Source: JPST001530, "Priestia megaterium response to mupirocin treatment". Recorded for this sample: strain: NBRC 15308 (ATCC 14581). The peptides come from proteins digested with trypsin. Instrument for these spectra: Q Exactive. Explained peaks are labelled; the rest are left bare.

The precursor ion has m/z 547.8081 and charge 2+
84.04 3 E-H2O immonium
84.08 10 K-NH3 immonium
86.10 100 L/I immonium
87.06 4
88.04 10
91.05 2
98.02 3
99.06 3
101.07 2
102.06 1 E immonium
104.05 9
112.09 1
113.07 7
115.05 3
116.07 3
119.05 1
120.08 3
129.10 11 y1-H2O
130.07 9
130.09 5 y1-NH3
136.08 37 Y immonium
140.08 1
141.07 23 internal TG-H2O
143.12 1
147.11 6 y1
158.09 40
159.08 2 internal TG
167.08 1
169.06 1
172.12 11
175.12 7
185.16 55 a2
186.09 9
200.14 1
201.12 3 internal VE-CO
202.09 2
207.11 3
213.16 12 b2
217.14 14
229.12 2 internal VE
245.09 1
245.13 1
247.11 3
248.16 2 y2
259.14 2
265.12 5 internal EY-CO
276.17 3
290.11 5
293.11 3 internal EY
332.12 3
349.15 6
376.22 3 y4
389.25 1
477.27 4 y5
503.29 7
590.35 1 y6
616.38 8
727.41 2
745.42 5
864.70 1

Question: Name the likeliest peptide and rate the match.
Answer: IVEYLTGATK - 99%
Another precursor seems to contribute: NAYEINITR [z=2] - y1 = 175.12; b2 = 186.09; y2 = 276.17; b3 = 349.15; y3 = 389.25; y4 = 503.29; y5 = 616.38; y6 = 745.42